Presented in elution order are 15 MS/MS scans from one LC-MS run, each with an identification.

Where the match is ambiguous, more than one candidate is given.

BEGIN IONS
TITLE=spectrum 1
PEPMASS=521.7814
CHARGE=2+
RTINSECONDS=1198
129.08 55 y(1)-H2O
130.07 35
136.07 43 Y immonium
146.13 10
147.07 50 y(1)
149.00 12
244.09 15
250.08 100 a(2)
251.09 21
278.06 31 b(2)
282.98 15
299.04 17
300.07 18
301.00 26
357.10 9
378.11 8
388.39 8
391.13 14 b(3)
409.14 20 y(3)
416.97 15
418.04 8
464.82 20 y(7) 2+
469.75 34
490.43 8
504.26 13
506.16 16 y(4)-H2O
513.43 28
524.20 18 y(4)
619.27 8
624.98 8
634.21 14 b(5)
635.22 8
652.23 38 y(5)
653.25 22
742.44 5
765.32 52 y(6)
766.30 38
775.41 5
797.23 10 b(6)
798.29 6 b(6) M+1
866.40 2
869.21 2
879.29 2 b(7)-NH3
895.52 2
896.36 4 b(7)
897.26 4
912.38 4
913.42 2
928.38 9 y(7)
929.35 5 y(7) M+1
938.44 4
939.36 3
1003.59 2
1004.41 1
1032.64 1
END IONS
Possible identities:
  NYIKDYVK, 99%

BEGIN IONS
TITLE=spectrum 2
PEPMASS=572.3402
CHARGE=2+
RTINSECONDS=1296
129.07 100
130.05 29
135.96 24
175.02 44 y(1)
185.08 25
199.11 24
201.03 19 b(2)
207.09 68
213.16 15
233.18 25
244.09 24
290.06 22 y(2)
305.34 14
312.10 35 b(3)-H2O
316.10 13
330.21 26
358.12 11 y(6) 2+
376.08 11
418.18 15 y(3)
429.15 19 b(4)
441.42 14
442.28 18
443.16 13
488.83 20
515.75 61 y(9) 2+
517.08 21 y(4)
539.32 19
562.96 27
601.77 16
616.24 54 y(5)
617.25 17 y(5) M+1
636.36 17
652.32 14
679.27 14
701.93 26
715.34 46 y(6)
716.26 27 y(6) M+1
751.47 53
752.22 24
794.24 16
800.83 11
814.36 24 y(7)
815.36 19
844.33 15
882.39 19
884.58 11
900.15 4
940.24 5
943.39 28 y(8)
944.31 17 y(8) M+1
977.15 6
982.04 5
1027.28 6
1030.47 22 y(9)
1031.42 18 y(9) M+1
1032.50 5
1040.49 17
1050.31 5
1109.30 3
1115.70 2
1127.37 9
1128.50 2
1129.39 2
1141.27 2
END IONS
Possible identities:
  ISEVVVVKDR, 99%

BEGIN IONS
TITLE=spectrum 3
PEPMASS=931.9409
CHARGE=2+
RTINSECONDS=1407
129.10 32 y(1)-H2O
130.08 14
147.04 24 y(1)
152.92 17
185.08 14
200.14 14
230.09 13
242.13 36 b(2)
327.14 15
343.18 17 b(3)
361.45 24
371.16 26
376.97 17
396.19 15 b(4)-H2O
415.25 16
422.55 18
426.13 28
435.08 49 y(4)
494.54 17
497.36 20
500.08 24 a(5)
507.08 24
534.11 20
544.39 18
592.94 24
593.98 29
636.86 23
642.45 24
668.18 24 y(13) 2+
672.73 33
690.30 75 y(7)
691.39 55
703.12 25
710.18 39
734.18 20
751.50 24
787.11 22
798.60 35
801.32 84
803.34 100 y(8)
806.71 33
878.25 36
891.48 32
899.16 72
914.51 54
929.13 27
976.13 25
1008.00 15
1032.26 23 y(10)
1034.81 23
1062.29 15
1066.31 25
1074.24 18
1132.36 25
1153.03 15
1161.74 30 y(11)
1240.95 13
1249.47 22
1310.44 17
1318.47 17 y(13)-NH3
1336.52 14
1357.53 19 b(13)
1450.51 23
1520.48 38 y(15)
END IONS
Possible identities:
  LQTANSSENDLPSASNSK, 99%

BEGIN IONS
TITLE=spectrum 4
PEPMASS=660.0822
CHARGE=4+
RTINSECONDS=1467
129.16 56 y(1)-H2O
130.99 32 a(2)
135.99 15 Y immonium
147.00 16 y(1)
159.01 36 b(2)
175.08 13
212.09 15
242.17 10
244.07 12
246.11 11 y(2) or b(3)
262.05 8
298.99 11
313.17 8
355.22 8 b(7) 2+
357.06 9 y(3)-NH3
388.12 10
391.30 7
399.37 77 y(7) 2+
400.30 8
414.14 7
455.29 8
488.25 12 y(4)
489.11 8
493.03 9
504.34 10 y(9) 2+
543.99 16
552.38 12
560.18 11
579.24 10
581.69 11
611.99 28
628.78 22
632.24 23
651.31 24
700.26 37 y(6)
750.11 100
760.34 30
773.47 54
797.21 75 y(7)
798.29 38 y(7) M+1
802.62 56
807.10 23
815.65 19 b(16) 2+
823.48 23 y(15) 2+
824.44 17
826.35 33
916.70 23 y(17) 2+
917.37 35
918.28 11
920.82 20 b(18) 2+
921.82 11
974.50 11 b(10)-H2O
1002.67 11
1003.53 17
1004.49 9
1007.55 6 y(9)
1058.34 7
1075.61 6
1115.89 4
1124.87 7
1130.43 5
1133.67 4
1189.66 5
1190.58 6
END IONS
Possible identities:
  SASDKYGPSVGQHMGKPLPPDNQVK, 99%

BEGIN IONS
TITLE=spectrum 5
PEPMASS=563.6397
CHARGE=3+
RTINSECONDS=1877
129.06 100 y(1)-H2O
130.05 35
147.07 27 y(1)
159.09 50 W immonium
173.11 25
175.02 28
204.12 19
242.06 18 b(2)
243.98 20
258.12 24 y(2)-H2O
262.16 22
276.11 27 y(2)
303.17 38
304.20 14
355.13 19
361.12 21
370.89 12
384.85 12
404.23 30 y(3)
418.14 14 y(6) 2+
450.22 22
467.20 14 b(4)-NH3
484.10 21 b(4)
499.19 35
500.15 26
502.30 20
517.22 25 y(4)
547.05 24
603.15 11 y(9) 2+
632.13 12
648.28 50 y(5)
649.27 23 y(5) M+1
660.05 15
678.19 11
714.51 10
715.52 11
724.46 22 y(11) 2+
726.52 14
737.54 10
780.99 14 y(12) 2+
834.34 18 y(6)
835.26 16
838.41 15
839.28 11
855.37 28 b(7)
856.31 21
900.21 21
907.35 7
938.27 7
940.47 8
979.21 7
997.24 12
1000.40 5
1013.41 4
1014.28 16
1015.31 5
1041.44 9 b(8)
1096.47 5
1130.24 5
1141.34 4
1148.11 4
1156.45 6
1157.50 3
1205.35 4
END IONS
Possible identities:
  KIIEQNEWMIKEK, 99%

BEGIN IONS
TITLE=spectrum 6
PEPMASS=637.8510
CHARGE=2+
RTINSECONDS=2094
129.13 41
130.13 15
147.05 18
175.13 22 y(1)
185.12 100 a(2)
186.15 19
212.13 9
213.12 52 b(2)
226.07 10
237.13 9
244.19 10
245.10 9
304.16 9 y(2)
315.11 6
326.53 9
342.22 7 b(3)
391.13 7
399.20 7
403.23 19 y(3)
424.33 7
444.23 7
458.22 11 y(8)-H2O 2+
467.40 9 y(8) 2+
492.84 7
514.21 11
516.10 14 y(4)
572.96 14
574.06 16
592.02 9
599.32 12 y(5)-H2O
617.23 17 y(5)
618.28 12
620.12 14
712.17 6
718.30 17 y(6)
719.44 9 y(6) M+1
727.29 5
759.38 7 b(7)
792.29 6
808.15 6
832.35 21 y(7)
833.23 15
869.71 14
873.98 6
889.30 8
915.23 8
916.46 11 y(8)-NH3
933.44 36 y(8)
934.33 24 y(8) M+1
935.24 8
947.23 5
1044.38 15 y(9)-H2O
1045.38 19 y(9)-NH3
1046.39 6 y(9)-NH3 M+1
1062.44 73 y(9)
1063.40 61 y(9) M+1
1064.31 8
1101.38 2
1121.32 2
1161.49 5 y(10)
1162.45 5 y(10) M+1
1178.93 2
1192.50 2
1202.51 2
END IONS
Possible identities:
  LVETNTTLVER, 99%

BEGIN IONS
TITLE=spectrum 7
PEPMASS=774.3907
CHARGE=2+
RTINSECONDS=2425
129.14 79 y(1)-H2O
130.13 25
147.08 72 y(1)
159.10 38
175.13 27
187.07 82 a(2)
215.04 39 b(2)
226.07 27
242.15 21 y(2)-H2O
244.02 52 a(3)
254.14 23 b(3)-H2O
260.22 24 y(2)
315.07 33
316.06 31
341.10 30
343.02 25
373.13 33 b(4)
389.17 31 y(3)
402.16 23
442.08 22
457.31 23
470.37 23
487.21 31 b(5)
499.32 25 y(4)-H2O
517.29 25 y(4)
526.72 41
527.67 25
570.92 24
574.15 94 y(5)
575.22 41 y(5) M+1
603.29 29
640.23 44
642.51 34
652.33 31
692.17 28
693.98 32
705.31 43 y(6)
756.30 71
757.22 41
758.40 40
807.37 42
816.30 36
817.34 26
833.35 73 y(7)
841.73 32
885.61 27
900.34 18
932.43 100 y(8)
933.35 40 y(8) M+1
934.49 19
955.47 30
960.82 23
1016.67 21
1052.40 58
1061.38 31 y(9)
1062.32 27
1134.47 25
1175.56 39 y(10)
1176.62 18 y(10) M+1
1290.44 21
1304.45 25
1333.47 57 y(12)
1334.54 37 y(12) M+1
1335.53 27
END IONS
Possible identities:
  LTGTNEVQMGQELK, 99%
From protein: Structural maintenance of chromosomes flexible hinge domain-containing protein 1 (smchd1.L, A0A1L8FYP6) | Taxon: Xenopus laevis

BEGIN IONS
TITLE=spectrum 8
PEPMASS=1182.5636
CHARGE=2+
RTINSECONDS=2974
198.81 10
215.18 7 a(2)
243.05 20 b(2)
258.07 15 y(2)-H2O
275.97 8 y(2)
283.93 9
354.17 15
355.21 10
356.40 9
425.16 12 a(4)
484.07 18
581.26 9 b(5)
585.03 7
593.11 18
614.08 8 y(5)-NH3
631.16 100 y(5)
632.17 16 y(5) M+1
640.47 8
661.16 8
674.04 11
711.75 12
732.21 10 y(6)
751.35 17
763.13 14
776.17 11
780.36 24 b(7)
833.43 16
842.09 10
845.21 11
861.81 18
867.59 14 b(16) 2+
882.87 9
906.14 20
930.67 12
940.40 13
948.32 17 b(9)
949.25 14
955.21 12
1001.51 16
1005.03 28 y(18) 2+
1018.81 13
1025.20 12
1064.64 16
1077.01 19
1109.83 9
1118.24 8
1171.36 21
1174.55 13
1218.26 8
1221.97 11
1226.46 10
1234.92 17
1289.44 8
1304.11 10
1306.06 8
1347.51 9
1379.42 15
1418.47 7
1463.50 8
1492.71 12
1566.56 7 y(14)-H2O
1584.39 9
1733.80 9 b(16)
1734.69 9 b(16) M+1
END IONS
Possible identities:
  LELPQKAPAPSEQNETPEEQE, 90%
From protein: Cysteine and histidine-rich domain-containing protein 1 (chordc1, Q6NUA0) | Taxon: Xenopus laevis

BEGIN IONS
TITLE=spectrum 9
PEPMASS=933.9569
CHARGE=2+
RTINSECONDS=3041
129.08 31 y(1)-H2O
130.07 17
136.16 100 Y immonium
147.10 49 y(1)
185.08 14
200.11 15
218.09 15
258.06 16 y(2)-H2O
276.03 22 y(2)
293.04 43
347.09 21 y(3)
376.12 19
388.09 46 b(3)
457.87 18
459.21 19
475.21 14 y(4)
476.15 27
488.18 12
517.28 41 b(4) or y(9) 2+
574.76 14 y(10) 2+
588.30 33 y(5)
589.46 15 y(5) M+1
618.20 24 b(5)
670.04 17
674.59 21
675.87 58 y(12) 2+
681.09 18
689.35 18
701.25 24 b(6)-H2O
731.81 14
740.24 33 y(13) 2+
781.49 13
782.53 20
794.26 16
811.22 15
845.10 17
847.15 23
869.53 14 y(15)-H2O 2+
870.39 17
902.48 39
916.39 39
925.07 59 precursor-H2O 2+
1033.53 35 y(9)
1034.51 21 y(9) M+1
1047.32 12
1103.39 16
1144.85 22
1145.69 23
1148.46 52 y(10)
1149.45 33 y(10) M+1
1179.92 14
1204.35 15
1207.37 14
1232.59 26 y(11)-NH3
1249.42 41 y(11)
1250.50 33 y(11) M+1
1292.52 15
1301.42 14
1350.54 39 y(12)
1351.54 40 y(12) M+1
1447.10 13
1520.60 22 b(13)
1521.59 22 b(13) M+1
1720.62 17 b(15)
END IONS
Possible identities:
  [-17.0265]-QLYETTDTSTRLQAEK, 99%

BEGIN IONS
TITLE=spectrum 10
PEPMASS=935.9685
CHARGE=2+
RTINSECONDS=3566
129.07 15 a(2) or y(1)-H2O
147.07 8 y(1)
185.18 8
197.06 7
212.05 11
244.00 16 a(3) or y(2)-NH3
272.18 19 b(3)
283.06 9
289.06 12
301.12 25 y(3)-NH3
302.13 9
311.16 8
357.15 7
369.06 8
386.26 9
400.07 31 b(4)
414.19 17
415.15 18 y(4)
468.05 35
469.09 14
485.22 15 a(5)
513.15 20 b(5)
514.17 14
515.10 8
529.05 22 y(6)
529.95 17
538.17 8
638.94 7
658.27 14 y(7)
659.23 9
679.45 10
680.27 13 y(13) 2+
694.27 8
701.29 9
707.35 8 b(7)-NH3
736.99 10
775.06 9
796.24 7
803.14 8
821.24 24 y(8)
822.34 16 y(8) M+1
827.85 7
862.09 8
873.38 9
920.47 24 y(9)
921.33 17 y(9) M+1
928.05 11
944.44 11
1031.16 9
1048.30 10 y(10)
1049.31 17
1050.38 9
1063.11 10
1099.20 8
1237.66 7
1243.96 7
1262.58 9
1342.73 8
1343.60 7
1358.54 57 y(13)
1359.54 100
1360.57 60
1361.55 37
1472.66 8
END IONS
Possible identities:
  VGDQLPNVQVYEGGPGNK, 99%

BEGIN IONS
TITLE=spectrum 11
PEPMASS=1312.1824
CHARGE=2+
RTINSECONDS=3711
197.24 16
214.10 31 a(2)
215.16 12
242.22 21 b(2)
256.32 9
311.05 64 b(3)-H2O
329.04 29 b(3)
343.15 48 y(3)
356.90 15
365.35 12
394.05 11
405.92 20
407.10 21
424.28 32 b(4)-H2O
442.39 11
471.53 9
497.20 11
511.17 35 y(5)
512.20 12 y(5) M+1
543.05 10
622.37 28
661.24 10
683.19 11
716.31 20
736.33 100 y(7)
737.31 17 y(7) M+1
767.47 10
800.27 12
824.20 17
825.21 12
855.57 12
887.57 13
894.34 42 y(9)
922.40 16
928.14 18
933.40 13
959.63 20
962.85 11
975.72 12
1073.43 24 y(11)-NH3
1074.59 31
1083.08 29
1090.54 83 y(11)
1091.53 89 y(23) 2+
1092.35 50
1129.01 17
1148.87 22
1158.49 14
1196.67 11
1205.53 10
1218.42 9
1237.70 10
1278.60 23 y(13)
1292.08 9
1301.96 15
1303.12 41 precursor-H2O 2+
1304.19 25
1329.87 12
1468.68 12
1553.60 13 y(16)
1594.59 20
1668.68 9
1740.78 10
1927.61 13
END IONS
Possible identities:
  QISIPASTSANSSTSTPVSAPQPAPVK, 90%
From protein: tRNA-binding domain-containing protein (XELAEV_18005697mg, A0A974DXS0) | Taxon: Xenopus laevis

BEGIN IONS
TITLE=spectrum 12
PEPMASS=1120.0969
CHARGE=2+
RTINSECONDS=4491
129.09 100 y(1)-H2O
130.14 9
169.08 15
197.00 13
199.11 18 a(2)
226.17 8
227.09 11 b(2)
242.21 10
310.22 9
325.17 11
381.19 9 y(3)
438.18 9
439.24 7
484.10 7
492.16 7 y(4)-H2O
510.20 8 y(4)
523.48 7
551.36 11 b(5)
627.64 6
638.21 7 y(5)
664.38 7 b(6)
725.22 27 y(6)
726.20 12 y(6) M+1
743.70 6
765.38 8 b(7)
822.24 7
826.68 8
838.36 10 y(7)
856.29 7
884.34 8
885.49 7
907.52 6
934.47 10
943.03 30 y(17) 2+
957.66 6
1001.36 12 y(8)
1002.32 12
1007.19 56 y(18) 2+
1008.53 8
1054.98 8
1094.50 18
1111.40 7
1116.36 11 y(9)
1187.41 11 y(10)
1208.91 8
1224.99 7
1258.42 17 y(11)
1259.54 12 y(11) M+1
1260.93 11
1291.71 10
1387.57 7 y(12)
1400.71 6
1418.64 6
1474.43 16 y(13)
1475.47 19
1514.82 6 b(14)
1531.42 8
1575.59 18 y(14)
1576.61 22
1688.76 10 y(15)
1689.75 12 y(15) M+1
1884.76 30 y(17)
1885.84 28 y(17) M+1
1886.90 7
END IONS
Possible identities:
  LIKPVLTSEAADYISQEYAK, 99%
From protein: Maternal DNA replication licensing factor mcm3 (mmcm3, P49739) | Taxon: Xenopus laevis

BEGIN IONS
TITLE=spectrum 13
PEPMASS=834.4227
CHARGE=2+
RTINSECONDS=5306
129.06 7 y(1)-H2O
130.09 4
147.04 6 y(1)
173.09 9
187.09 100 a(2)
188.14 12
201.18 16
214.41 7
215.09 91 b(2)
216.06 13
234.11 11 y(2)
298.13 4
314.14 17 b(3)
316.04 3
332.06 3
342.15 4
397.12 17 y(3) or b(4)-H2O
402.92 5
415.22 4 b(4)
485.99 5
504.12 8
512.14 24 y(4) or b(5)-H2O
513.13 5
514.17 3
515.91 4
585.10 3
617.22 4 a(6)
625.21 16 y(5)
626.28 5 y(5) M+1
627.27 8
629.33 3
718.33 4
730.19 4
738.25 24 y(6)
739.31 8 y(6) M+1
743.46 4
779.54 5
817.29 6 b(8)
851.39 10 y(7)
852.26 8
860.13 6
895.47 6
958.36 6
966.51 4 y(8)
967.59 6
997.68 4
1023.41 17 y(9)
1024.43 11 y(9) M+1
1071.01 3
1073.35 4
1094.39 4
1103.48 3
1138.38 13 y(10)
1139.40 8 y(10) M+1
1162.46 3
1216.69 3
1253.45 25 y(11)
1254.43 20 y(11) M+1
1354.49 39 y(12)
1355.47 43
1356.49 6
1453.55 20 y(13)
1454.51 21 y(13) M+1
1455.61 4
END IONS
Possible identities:
  TLVTDDGDILLDYSK, 99%
From protein: Glucose-6-phosphate isomerase (gpi.S, Q6GP33) | Taxon: Xenopus laevis

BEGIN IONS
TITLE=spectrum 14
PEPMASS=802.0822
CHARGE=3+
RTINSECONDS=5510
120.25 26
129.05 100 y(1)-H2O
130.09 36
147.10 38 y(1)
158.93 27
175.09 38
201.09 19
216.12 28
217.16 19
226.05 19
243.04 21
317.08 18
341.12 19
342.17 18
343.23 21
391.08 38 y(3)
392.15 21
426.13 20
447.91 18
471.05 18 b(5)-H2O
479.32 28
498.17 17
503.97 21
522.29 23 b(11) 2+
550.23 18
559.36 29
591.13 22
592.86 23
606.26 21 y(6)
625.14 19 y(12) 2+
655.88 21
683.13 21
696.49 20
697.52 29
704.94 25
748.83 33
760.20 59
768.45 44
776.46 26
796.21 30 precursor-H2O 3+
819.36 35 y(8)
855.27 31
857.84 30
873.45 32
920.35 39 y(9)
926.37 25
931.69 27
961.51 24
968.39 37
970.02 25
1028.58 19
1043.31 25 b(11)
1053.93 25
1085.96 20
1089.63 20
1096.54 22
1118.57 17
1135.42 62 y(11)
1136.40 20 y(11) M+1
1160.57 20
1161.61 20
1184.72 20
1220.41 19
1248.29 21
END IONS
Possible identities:
  ATSTQPVSAAELLSQTNVGASPFK, 90%
From protein: Kinesin-like protein KIF13B (XELAEV_18028249mg, A0A974CWS8) | Taxon: Xenopus laevis

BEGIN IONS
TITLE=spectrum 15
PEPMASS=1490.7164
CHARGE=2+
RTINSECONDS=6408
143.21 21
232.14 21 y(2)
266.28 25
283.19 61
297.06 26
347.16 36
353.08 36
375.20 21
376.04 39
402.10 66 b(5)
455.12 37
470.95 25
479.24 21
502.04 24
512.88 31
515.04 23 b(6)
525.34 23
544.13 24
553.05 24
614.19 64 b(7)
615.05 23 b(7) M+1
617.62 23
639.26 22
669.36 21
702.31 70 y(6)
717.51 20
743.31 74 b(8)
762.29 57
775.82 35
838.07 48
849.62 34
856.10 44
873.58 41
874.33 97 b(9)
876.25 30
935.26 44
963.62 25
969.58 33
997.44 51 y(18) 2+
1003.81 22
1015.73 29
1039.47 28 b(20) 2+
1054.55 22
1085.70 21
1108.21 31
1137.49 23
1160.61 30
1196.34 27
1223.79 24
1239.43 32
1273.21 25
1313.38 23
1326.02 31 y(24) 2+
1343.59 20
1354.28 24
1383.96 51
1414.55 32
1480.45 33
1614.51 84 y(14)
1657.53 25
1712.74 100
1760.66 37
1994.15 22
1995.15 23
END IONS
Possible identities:
  SGDAAIVEMIPGKPMCVETFSDYPPLGR, 90%

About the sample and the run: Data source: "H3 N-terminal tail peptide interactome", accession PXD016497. This one is from Xenopus laevis. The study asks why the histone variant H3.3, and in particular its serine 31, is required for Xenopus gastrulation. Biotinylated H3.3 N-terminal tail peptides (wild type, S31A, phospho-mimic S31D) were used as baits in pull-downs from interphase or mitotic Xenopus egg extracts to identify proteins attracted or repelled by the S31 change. Sample conditions: material: egg extract; extract: biotinylated H3.3 N-terminal tail peptide pull-down, streptavidin beads. Proteins were proteolysed with trypsin. Mass spectrometer Orbitrap Fusion, fragmentation HCD. Fragments were measured at unit resolution, so match them within 0.5 m/z.